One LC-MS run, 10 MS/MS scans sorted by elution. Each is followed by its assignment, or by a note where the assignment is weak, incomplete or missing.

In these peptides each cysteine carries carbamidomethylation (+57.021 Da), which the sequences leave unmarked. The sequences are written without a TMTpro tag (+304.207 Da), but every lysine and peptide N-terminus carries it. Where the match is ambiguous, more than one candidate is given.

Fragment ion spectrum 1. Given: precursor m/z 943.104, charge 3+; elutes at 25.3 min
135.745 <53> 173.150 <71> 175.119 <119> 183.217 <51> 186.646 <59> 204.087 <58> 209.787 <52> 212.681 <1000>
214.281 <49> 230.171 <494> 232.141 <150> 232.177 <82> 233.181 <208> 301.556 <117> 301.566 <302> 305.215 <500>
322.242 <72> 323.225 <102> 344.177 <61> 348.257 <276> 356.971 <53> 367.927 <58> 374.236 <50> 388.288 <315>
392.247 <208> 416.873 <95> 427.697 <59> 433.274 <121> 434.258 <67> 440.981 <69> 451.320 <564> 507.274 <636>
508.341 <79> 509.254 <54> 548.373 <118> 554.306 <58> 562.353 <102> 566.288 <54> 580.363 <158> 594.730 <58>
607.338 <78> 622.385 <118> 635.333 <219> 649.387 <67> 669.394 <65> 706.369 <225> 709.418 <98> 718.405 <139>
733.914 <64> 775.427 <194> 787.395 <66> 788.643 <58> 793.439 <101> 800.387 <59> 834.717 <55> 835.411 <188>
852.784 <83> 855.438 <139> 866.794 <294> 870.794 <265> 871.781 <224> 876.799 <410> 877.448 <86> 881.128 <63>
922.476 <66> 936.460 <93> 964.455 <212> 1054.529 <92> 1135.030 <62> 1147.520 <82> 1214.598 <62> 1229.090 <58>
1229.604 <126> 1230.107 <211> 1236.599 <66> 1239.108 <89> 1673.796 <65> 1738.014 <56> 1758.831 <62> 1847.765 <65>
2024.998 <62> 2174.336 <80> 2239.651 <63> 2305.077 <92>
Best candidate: SDQAEEGGS(+79.97)EKEGSS(+79.97)EK picked at isotope +1
Confidence in the match: 0.80
Alternatives: SDQAEEGGS(+79.97)EKEGS(+79.97)SEK picked at isotope +1, 0.15
Peak identities for the first candidate: whole tag = 305.215, b1+ = 392.247, y1+ = 451.320, b2+ = 507.274, y2-H2O+ = 562.353, y2+ = 580.363, a3+ = 607.338, b3+ = 635.333, y3-H3PO4+ = 649.387, b4+ = 706.369, y5-H3PO4+ = 793.439, b5+ = 835.411, y6-H3PO4+ = 922.476, a6+ = 936.460, b6+ = 964.455, b9-H3PO4+ = 1147.520

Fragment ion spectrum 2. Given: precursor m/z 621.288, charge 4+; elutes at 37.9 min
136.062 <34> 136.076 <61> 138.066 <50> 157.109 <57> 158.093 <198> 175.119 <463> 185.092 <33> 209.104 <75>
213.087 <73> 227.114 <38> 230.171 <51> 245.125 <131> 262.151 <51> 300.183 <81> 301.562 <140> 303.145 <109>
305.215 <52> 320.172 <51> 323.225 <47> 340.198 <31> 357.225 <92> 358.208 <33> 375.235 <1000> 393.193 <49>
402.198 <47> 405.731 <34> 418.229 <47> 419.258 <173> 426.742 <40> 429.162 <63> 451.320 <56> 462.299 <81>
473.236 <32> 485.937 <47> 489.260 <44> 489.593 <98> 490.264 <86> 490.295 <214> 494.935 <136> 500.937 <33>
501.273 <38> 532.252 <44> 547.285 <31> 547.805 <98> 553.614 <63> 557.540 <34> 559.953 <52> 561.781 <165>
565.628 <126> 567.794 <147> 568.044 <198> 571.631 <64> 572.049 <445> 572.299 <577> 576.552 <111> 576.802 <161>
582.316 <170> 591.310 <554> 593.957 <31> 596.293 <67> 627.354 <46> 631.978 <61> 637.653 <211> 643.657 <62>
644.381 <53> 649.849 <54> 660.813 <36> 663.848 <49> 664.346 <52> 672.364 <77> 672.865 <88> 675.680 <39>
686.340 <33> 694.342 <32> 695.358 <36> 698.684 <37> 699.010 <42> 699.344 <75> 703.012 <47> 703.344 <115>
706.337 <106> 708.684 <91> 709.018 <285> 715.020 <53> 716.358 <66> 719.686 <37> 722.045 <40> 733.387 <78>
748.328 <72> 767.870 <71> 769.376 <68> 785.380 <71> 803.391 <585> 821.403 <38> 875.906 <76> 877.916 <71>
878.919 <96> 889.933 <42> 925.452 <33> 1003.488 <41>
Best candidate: NAHS(+79.97)RLES(+79.97)YRPDTDLSR picked at isotope +1
Confidence in the match: 0.99
Formula: C91[13C]7H160N30[15N]2O39P2
Matched intensity: 46%
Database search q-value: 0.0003
Residues whose order the peaks leave open: S4-S8, Y9-R10
Peak identities: imm Y = 136.076, y1-H2O+ = 157.109, y1-NH3+ = 158.093, y1+ = 175.119, int PD-CO = 185.092, int AH = 209.104, int PD = 213.087, y2-NH3+ = 245.125, y2+ = 262.151, whole tag = 305.215, int YR = 320.172, y3-H2O+ = 357.225, y3-NH3+ = 358.208, y3+ = 375.235, y7-H2O++ = 393.193, y7++ = 402.198, b1+ = 419.258, b5-H3PO4++ = 426.742, int PDTD = 429.162, a2+ = 462.299, y4-NH3+ = 473.236, y4+ = 490.264, b2+ = 490.295, int YRPD = 532.252, b7-H3PO4++ = 547.805, y9++ = 561.781, y5+ = 591.310, y10-H3PO4++ = 596.293, b3+ = 627.354, y11-H3PO4++ = 660.813, y6+ = 706.337, y7-H2O+ = 785.380, y7+ = 803.391

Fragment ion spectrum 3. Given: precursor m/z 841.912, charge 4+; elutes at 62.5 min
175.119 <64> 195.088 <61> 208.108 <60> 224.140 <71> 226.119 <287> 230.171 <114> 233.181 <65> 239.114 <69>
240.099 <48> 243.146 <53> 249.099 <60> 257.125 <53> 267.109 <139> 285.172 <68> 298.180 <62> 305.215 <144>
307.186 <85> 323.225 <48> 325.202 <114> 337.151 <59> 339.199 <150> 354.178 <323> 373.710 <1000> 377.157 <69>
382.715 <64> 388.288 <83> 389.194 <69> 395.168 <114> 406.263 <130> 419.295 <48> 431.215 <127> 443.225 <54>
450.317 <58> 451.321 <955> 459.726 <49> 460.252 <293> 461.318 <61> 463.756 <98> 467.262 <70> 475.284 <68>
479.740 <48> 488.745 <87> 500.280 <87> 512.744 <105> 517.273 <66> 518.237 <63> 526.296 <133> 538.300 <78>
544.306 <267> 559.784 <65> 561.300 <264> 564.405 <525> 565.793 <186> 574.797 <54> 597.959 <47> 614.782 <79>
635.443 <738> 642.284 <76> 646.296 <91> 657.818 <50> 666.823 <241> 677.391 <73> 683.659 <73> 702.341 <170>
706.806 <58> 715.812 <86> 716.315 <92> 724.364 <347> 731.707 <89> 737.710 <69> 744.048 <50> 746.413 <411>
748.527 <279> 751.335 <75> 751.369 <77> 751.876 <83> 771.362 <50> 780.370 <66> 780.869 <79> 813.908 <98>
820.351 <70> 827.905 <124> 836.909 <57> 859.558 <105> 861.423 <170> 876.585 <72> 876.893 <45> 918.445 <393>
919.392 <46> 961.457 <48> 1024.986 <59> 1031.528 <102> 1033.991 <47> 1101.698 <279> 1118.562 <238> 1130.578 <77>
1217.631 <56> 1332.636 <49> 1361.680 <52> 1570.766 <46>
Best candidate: RSES(+79.97)PTADSDASS(+79.97)LHEQPQQIAIK picked at isotope +1
Confidence in the match: 0.55
Alternatives: RSES(+79.97)PTADSDAS(+79.97)SLHEQPQQIAIK picked at isotope +1, 0.40
Peak identities for the first candidate: int QP = 226.119, int HE-CO = 239.114, int HE-H2O = 249.099, int QQ = 257.125, int HE = 267.109, whole tag = 305.215, b3++ = 339.199, int QPQ = 354.178, b4-H3PO4++ = 373.710, int HEQ-H2O = 377.157, int HEQ = 395.168, y1+ = 451.321, b1+ = 461.318, int PQQI = 467.262, b6-H2O++ = 512.744, int PQQIA = 538.300, y2+ = 564.405, b8-H3PO4++ = 565.793, b8++ = 614.782, y3+ = 635.443, b10-H3PO4++ = 666.823, b3+ = 677.391, b11-H3PO4++ = 702.341, b10-H2O++ = 706.806, b10++ = 715.812, b10++ isotope = 716.315, b4-H3PO4+ = 746.413, y4+ = 748.527, b11++ = 751.335, y5-NH3+ = 859.558, y5+ = 876.585, y7+ = 1101.698, b8-H3PO4+ = 1130.578, b10-H3PO4+ = 1332.636

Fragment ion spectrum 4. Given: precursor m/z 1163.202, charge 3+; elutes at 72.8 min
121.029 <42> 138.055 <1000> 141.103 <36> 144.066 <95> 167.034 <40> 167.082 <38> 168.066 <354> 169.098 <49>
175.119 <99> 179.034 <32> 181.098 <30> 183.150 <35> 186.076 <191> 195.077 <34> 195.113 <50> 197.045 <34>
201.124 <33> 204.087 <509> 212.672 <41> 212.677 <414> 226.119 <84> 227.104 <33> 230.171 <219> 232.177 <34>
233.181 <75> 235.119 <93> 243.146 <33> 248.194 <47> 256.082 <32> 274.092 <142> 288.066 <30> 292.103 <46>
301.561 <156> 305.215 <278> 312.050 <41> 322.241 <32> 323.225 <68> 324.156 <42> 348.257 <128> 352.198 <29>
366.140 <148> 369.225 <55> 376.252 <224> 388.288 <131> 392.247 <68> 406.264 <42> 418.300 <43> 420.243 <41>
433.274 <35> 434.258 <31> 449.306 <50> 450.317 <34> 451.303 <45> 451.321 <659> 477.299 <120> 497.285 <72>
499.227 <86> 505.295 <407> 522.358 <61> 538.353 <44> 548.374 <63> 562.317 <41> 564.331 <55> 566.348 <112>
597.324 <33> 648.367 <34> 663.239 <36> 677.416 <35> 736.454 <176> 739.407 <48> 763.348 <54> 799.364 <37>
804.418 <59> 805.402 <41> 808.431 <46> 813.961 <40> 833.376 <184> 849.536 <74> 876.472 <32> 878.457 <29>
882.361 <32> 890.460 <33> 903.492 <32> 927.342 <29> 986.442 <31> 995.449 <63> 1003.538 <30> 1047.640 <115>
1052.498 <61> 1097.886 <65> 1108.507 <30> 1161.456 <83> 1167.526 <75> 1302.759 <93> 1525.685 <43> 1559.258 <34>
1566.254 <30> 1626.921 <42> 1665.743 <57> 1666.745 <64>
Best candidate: AEPHS(+79.97)EDDSRDAS(+79.97)PPEPASPTIGLDK picked at isotope +1
Confidence in the match: 0.95
Formula: C129[13C]14H228N34[15N]4O58P2
Matched intensity: 30%
Residues whose order the peaks leave open: P3-H4, S5-E16, P17-S19, P20-T21, G23-L24
Peak identities: whole tag = 305.215, int PPE = 324.156, a1+ = 348.257, b1+ = 376.252, y1+ = 451.321, a2+ = 477.299, b2+ = 505.295, y2+ = 566.348, int PTIGLD = 597.324, y4+ = 736.454, b4+ = 739.407, b11-H3PO4++ = 763.348, b5-H3PO4+ = 808.431, y5+ = 849.536, b13-H3PO4++ = 882.361, y7+ = 1047.640, b7-H3PO4+ = 1052.498, b8-H3PO4+ = 1167.526, y10+ = 1302.759, b11-H3PO4+ = 1525.685

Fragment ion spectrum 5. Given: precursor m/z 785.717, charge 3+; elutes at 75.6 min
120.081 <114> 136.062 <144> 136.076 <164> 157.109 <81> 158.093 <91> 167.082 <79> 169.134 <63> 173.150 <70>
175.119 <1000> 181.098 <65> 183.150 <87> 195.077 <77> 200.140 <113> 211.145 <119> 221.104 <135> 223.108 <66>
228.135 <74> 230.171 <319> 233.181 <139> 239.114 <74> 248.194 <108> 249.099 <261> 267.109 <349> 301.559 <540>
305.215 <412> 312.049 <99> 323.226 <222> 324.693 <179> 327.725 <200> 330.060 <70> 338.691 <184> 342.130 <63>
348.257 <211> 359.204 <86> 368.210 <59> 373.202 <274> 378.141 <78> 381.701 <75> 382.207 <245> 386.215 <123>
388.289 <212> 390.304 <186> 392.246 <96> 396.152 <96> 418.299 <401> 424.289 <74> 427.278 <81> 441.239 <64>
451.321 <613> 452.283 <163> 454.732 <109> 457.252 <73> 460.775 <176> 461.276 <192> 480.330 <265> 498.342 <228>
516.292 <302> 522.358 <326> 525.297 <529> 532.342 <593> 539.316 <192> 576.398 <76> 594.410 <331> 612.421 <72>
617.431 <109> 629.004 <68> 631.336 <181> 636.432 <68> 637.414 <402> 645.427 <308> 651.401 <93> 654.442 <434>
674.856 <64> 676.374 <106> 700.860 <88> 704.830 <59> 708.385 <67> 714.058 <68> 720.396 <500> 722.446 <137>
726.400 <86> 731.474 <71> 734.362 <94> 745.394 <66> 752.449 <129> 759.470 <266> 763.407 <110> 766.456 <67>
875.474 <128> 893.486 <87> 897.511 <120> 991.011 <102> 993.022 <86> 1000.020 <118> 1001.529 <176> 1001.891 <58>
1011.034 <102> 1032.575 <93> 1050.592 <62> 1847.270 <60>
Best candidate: LNINS(+79.97)S(+79.97)PDEHEPLLRR picked at isotope +1
Confidence in the match: 0.99
Formula: C88[13C]7H159N27[15N]2O36P2
Matched intensity: 39%
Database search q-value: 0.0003
Residues whose order the peaks leave open: P7-D8, P12-R15
Peak identities: y1-H2O+ = 157.109, y1-NH3+ = 158.093, y1+ = 175.119, whole tag = 305.215, y5++ = 327.725, int PDE = 342.130, int EHE-H2O = 378.141, a1+ = 390.304, y6++ = 392.246, int EHE = 396.152, b1+ = 418.299, y3-NH3+ = 427.278, y7++ = 460.775, y7++ isotope = 461.276, int PLLR = 480.330, y8-H2O++ = 516.292, y8++ = 525.297, b2+ = 532.342, a3+ = 617.431, y10++ = 631.336, y5-NH3+ = 637.414, b3+ = 645.427, y5+ = 654.442, a4+ = 731.474, b4+ = 759.470, y6-NH3+ = 766.456

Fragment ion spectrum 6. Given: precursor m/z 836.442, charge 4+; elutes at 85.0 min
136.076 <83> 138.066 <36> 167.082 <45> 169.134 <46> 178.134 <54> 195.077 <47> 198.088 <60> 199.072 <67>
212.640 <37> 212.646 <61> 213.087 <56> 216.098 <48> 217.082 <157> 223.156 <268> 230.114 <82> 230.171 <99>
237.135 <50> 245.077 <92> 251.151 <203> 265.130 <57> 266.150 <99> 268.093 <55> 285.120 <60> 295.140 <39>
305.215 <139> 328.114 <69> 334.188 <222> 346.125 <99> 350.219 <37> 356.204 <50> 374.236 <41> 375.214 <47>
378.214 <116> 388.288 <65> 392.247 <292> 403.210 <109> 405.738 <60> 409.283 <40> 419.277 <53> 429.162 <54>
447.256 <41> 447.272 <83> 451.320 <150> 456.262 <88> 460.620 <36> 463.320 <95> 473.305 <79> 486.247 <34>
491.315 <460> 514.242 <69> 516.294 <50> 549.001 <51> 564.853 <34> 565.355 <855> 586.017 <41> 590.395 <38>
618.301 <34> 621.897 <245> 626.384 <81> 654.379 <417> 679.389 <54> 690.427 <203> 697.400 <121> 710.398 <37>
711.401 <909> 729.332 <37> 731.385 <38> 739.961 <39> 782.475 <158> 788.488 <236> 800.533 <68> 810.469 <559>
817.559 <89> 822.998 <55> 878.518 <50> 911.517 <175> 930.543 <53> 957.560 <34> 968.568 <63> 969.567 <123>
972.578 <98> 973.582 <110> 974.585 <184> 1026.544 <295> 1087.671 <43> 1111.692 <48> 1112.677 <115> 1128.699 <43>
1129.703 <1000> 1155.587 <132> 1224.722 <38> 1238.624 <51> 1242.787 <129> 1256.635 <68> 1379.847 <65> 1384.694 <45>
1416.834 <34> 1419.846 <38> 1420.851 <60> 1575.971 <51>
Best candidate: SVYGVTDETQSQS(+79.97)PVHIPSQPIRK picked at isotope +1
Confidence in the match: 0.98
Formula: C131[13C]14H236N35[15N]4O48P
Matched intensity: 75%
Residues whose order the peaks leave open: S11-S13, P18-Q20, P21-R23
Peak identities: imm Y = 136.076, int QS-H2O = 198.088, int TD-H2O = 199.072, int QS = 216.098, int TD = 217.082, int HI-CO = 223.156, int TQ = 230.114, int VH = 237.135, int DE = 245.077, int HI = 251.151, whole tag = 305.215, int TDE-H2O = 328.114, int PVH = 334.188, int TDE = 346.125, int VHI = 350.219, b1+ = 392.247, y4++ = 409.283, int PVHI = 447.272, y1+ = 451.320, y9+++ = 460.620, a2+ = 463.320, b2+ = 491.315, y7++ = 565.355, y2-NH3+ = 590.395, y8++ = 621.897, a3+ = 626.384, b3+ = 654.379, int PSQPIR = 679.389, y9++ = 690.427, b4+ = 711.401, y10++ = 739.961, a5+ = 782.475, y11++ = 788.488, y4-NH3+ = 800.533, b5+ = 810.469, y4+ = 817.559, y12-H3PO4++ = 822.998, b6+ = 911.517, y14-H3PO4++ = 930.543, b7+ = 1026.544, y7-H2O+ = 1111.692, y7-NH3+ = 1112.677, y7+ = 1129.703, b8+ = 1155.587, b9-H2O+ = 1238.624, y8+ = 1242.787, b9+ = 1256.635, y9+ = 1379.847, b10+ = 1384.694, y11+ = 1575.971

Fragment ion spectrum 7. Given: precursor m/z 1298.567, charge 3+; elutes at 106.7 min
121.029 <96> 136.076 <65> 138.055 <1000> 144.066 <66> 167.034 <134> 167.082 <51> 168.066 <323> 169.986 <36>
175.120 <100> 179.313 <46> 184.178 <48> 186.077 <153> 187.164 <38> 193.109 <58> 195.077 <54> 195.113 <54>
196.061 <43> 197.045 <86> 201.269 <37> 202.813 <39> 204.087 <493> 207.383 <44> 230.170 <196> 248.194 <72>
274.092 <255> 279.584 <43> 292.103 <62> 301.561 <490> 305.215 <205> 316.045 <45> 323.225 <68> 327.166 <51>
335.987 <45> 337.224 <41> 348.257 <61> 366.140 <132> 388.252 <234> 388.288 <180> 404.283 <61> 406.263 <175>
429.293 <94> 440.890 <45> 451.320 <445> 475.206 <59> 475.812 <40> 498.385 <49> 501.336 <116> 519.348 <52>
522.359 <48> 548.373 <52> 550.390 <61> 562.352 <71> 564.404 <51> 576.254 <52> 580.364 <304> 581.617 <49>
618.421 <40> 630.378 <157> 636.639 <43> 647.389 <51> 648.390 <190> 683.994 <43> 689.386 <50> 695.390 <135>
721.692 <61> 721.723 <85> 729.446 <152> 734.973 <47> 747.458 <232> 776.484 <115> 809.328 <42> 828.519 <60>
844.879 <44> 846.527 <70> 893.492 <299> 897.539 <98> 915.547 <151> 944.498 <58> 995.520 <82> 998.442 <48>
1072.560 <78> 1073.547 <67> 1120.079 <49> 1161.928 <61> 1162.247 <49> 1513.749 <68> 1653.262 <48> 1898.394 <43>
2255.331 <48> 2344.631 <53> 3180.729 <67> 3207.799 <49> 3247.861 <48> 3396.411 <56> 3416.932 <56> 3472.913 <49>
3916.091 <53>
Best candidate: TLEVVS(+79.97)PS(+79.97)QS(+79.97)VTGSAGHTPYYQS(+79.97)PTDEK
Confidence in the match: 0.35
Alternatives: TLEVVS(+79.97)PS(+79.97)QSVT(+79.97)GSAGHTPYYQS(+79.97)PTDEK, 0.20; TLEVVS(+79.97)PSQS(+79.97)VT(+79.97)GSAGHTPYYQS(+79.97)PTDEK, 0.15; TLEVVS(+79.97)PS(+79.97)QS(+79.97)VTGSAGHT(+79.97)PYYQSPTDEK, 0.05
Peak identities for the first candidate: imm Y = 136.076, whole tag = 305.215, int VVS(+79.97) = 366.140, b1+ = 406.263, y1+ = 451.320, b2-H2O+ = 501.336, b2+ = 519.348, y2-H2O+ = 562.352, y2+ = 580.364, b3-H2O+ = 630.378, b3+ = 648.390, y3+ = 695.390, b4-H2O+ = 729.446, b4+ = 747.458, b5-H2O+ = 828.519, b5+ = 846.527, y5+ = 893.492, b6-H3PO4+ = 915.547, b6-H2O+ = 995.520, y10-H3PO4+ = 1513.749

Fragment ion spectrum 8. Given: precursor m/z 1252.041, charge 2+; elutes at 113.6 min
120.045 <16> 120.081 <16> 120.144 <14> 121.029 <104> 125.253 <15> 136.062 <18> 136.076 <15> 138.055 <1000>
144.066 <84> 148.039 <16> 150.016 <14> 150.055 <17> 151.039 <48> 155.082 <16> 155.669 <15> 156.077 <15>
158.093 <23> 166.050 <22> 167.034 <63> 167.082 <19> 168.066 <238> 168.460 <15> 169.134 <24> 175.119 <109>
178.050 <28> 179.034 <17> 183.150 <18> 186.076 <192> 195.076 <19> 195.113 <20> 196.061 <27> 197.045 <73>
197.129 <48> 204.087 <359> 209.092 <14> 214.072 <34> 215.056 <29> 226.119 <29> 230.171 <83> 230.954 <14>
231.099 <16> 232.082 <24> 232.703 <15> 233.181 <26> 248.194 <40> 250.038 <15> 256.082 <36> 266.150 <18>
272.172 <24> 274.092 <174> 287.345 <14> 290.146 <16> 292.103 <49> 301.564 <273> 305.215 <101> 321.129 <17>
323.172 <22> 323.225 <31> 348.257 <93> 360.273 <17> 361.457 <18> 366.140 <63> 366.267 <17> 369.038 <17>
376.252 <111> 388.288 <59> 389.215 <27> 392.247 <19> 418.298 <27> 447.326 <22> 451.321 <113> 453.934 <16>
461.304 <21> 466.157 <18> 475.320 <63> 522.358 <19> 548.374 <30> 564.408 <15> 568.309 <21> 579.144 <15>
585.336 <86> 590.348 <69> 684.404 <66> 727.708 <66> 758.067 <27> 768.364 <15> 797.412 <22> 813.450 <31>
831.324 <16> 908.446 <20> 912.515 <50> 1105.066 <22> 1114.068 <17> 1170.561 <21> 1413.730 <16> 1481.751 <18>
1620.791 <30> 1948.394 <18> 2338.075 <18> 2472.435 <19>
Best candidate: AVDS(+79.97)S(+79.97)S(+79.97)EEIEVEVPVVDR
Confidence in the match: 0.98
Formula: C90[13C]7H163N22[15N]2O46P3
Matched intensity: 17%
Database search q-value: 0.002
Residues whose order the peaks leave open: S4-E10, P14-V15
Peak identities: y1-NH3+ = 158.093, y1+ = 175.119, y2+ = 290.146, whole tag = 305.215, a1+ = 348.257, b1+ = 376.252, y3+ = 389.215, a2+ = 447.326, b2+ = 475.320, y5-NH3+ = 568.309, y5+ = 585.336, b3+ = 590.348, y6+ = 684.404, y7+ = 813.450, y8+ = 912.515, y13-H3PO4+ = 1481.751

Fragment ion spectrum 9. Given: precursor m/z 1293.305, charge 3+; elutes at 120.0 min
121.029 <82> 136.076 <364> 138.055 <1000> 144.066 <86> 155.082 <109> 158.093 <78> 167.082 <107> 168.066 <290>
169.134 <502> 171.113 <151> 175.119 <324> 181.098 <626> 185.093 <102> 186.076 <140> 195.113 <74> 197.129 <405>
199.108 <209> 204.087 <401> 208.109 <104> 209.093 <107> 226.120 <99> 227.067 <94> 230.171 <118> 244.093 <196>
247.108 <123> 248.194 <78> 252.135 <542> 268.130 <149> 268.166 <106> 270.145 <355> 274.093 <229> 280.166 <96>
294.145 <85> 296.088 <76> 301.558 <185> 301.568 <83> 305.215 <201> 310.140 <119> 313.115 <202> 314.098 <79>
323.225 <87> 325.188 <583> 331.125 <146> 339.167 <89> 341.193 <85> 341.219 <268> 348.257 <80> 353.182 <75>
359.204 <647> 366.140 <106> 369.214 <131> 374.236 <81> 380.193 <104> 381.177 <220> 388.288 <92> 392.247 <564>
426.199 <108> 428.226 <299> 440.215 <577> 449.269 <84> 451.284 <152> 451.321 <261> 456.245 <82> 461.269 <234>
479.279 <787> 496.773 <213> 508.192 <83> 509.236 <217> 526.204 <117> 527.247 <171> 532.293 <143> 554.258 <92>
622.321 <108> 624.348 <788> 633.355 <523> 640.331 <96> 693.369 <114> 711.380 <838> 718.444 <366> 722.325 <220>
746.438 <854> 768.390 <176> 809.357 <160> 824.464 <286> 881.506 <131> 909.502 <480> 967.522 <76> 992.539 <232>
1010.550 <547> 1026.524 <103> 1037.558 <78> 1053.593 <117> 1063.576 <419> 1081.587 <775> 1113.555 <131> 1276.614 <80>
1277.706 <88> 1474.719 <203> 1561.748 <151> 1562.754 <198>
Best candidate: SSPGLYTAPVQDSLQPTAVSPTYSSDISPVS(+79.97)PSR picked at isotope +2
Confidence in the match: 0.95
Formula: C160[13C]7H265N40[15N]2O61P
Matched intensity: 72%
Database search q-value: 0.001
Residues whose order the peaks leave open: P3-G4, P9-V10, Q11-I27, P29-V30, P32-S33
Peak identities: imm Y = 136.076, int PG = 155.082, y1-NH3+ = 158.093, int SP-H2O = 167.082, int PV-CO = 169.134, int GL = 171.113, y1+ = 175.119, int PT-H2O = 181.098, int SP = 185.093, int PV = 197.129, int PT = 199.108, int QP = 226.120, int QD = 244.093, int TAP-H2O = 252.135, int PGL = 268.166, int TAP = 270.145, whole tag = 305.215, int QDS-H2O = 313.115, int PVQ = 325.188, int QDS = 331.125, y3-H2O+ = 341.193, y3+ = 359.204, int TAPV = 369.214, b1+ = 392.247, y4-H3PO4+ = 428.226, int PVQD = 440.215, a2+ = 451.284, int PTAVS = 456.245, b2-H2O+ = 461.269, b2+ = 479.279, y4-H2O+ = 508.192, y4+ = 526.204, int PVQDS = 527.247, y6-H3PO4+ = 624.348, b4+ = 633.355, int PVQDSL = 640.331, y7-H3PO4+ = 711.380, a5+ = 718.444, y6+ = 722.325, b5+ = 746.438, y7+ = 809.357, y8-H3PO4+ = 824.464, a6+ = 881.506, b6+ = 909.502, b7-H2O+ = 992.539, b7+ = 1010.550, y10-H3PO4+ = 1026.524, a8+ = 1053.593, b8-H2O+ = 1063.576, b8+ = 1081.587, y11-H3PO4+ = 1113.555, y12-H3PO4+ = 1276.614, b10+ = 1277.706, y14-H3PO4+ = 1474.719, y15-H3PO4+ = 1561.748, y15-H3PO4+ isotope = 1562.754

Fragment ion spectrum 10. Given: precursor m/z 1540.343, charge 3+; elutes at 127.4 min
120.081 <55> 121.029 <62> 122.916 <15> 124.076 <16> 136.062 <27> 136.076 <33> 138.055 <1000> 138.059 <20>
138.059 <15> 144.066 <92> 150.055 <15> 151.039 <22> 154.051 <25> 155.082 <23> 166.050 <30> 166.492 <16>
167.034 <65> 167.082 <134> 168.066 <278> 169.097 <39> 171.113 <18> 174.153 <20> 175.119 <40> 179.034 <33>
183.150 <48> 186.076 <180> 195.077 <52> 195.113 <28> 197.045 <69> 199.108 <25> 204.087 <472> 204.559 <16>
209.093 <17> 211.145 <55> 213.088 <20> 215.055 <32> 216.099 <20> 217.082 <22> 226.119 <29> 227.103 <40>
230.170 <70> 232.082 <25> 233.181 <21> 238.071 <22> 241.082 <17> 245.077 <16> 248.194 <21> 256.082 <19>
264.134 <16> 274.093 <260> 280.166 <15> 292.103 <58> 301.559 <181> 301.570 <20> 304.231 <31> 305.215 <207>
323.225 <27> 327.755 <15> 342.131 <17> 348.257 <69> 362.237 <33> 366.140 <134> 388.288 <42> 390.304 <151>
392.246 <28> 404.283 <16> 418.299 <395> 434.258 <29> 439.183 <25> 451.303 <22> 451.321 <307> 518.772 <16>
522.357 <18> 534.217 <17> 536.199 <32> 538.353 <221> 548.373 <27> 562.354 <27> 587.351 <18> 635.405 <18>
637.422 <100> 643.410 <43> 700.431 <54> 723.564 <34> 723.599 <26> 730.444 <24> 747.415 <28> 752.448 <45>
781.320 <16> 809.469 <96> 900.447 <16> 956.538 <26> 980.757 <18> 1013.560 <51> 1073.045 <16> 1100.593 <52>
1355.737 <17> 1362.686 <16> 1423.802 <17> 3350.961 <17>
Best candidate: LPQSGS(+79.97)QSSM(+15.99)IPS(+79.97)PPEDDEEEDNDEPLLSGFGDVSK picked at isotope +2
Confidence in the match: 0.25
Alternatives: LPQSGSQS(+79.97)SM(+15.99)IPS(+79.97)PPEDDEEEDNDEPLLSGFGDVSK picked at isotope +2, 0.20; LPQSGSQSS(+79.97)M(+15.99)IPS(+79.97)PPEDDEEEDNDEPLLSGFGDVSK picked at isotope +2, 0.20; LPQSGS(+79.97)QS(+79.97)SM(+15.99)IPSPPEDDEEEDN(+0.98)DEPLLSGFGDVSK picked at isotope +1, 0.10
Peak identities for the first candidate: imm F = 120.081, whole tag = 305.215, int PED = 342.131, a1+ = 390.304, b1+ = 418.299, int PPED = 439.183, y1+ = 451.321, y2+ = 538.353, y3+ = 637.422, b3+ = 643.410, b4+ = 730.444, y4+ = 752.448, y5+ = 809.469, y6+ = 956.538, y7+ = 1013.560, y8+ = 1100.593, y11+ = 1423.802

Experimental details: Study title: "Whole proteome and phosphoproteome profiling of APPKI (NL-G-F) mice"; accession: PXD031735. The sample analysed here came from Mus musculus. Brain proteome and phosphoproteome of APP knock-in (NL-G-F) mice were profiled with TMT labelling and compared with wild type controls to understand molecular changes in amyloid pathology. Brains lysed, digested, labeled with 16 TMT tags and pooled; basic pH RP fractionation, 95% phosphopeptide enrichment and 5% whole proteome; nano-LC 2.5 h (proteome) or 4 h (phospho) gradient on Q Exactive HF. Sample conditions: material: brain. Protein cleavage by trypsin. Note that the data were acquired on Q Exactive HF with HCD fragmentation.